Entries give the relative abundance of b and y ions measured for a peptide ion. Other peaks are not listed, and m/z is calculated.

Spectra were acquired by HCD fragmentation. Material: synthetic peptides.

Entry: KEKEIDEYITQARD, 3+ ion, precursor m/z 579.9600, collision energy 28
258.145; 1 "b2"
290.146; 2 "y2"
295.648; 10 "y5^2"
352.190; 5 "y6^2"
361.183; 13 "y3"
372.200; 6 "b6^2"
433.722; 2 "y7^2"
436.722; 5 "b7^2"
489.242; 23 "y4"
515.282; 2 "b4"
518.253; 17 "b8^2"
574.795; 10 "b9^2"
590.289; 100 "y5"
625.319; 3 "b10^2"
628.366; 3 "b5"
703.373; 31 "y6"
740.868; 2 "y12^2"
743.393; 5 "b6"
805.389; 2 "y13^2"
866.437; 9 "y7"
872.436; 9 "b7"
995.479; 2 "y8"
1035.499; 20 "b8"
1110.506; 1 "y9"
1148.583; 3 "b9"

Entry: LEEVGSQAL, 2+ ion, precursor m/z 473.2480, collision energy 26
132.102; 100 "y1"
203.139; 47 "y2"
243.134; 35 "b2"
372.177; 33 "b3"
471.245; 15 "b4"
475.251; 6 "y5"
528.266; 10 "b5"
574.320; 5 "y6"
615.298; 12 "b6"
743.357; 33 "b7"
814.394; 30 "b8"

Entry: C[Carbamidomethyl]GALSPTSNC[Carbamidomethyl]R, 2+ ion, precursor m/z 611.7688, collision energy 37
175.119; 9 "y1"
218.059; 40 "b2"
289.096; 100 "b3"
335.150; 2 "y2"
367.666; 4 "y6^2"
402.181; 2 "b4"
449.193; 2 "y3"
536.225; 7 "y4"
637.272; 8 "y5"
734.325; 81 "y6"
821.357; 68 "y7"
934.441; 28 "y8"
1005.478; 8 "y9"
1062.500; 6 "y10"

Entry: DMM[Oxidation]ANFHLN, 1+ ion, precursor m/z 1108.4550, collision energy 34
133.061; 2 "y1"
246.145; 5 "y2"
247.075; 7 "b2"
383.204; 100 "y3"
394.110; 34 "b3"
465.147; 15 "b4"
530.272; 21 "y4"
579.190; 20 "b5"
715.352; 11 "y6"
726.259; 32 "b6"
863.317; 39 "b7"
976.402; 11 "b8"
993.428; 4 "y8"

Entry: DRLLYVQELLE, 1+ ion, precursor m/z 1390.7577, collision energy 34
261.145; 4 "y2"
272.135; 11 "b2"
374.229; 1 "y3"
385.219; 6 "b3"
498.303; 6 "b4"
631.330; 5 "y5"
661.367; 8 "b5"
760.435; 9 "b6"
888.494; 7 "b7"
1017.536; 33 "b8"
1130.620; 12 "b9"
1243.704; 26 "b10"
1275.731; 100 "y10"

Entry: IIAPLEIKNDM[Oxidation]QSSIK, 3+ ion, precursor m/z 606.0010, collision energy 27
147.113; 2 "y1"
227.175; 34 "b2"
298.213; 8 "b3"
590.306; 3 "y10^2"
654.827; 5 "y11^2"
709.355; 1 "y6"
711.369; 7 "y12^2"
759.895; 59 "y13^2"
795.414; 100 "y14^2"
851.956; 13 "y15^2"
938.425; 4 "y8"
1066.520; 3 "y9"
1179.604; 2 "y10"

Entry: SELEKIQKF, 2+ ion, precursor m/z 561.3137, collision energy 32
166.086; 49 "y1"
217.082; 100 "b2"
294.181; 29 "y2"
330.166; 18 "b3"
422.240; 11 "y3"
453.276; 35 "y7^2"
459.209; 10 "b4"
478.774; 5 "b8^2"
517.798; 4 "y8^2"
535.324; 11 "y4"
663.419; 27 "y5"
700.388; 18 "b6"
792.461; 34 "y6"
828.446; 28 "b7"
905.545; 46 "y7"
956.541; 9 "b8"

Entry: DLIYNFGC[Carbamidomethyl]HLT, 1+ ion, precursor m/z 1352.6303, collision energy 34
229.118; 58 "b2"
233.150; 7 "y2"
342.202; 86 "b3"
370.208; 100 "y3"
505.266; 22 "b4"
530.239; 34 "y4"
587.261; 84 "y5"
619.309; 19 "b5"
734.329; 55 "y6"
766.377; 32 "b6"
823.398; 12 "b7"
848.372; 44 "y7"
983.429; 10 "b8"
1011.435; 35 "y8"
1120.488; 58 "b9"
1124.519; 7 "y9"
1233.572; 29 "b10"
1237.603; 6 "y10"

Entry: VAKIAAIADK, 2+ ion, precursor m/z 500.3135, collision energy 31
147.113; 35 "y1"
171.113; 24 "b2"
262.140; 17 "y2"
299.208; 17 "b3"
333.177; 24 "y3"
412.292; 27 "b4"
415.261; 100 "y8^2"
446.261; 9 "y4"
450.779; 61 "y9^2"
483.329; 7 "b5"
517.298; 21 "y5"
554.366; 6 "b6"
588.335; 92 "y6"
667.450; 6 "b7"
701.419; 96 "y7"
738.487; 3 "b8"
829.514; 39 "y8"
853.514; 6 "b9"
900.551; 14 "y9"